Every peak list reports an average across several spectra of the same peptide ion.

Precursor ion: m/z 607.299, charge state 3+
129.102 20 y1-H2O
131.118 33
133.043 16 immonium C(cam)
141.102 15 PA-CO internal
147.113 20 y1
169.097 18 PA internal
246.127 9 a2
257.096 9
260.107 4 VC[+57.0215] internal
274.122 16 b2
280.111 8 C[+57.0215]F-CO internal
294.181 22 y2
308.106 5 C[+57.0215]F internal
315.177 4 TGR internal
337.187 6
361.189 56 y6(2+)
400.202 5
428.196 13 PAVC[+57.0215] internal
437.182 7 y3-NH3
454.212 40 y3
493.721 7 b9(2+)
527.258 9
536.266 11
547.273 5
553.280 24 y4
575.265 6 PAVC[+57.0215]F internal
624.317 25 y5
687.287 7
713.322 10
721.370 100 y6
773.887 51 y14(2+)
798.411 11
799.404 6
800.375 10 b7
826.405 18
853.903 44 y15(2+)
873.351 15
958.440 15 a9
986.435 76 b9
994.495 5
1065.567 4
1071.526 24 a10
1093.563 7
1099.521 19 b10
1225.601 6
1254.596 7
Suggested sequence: IC[+57.0215]TGRPDEGIPAVC[+57.0215]FK [very strong, 99%]
PTMs: carbamidomethylation on C2 and carbamidomethylation on C14
Formula: C78H126N22O24S2
Theoretical neutral mass: 1818.8757 Da
Cleavages seen: 10 of 15
Residues whose order the peaks leave open: T3-D7, E8-G9

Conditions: The sample was prepared from Escherichia coli. Fragmentation was carried out by HCD.